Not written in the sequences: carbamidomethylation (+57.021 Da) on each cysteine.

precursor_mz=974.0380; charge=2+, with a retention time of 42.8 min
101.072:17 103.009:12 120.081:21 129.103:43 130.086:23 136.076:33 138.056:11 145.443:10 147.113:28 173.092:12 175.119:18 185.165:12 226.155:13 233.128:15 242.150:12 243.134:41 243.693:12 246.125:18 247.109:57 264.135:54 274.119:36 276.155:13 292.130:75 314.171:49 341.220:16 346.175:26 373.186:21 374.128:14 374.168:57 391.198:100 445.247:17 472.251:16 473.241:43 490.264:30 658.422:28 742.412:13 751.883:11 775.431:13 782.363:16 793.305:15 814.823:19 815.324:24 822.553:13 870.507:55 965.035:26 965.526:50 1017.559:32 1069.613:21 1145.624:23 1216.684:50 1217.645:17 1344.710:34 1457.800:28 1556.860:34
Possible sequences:
#1 QYVVLQAQFPDRLLEK	0.99
Modified residues: none
Elemental formula: C90H143N23O25
Monoisotopic mass: 1946.0625 Da
Share of listed intensity explained: 68%
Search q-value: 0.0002
Order not shown by the fragments: Q1-Y2, P10-D11, R12-L14
Peak identities:
101.072: a1+
120.081: Imm-F
129.103: y1-H2O+
130.086: y1-NH3+
136.076: Imm-Y
147.113: y1+
242.150: int. LQ
243.134: int. LE
264.135: a2+
274.119: b2-H2O+
276.155: y2+
292.130: b2+
373.186: b3-H2O+
374.168: b3-NH3+
391.198: b3+
472.251: b4-H2O+
473.241: b4-NH3+
490.264: b4+
658.422: y5+
870.507: y7+
965.035: prec-H2O++
965.526: prec-NH3++
1017.559: y8+
1145.624: y9+
1216.684: y10+
1344.710: y11+
1457.800: y12+
1556.860: y13+

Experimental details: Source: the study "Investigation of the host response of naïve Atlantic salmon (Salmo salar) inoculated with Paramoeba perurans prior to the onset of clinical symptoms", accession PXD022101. In terms of species, the sample is from Salmo salar. Experimental condition: material: blood serum. The digest was prepared with trypsin. Mass spectrometer: Q Exactive. Fragmentation method: HCD.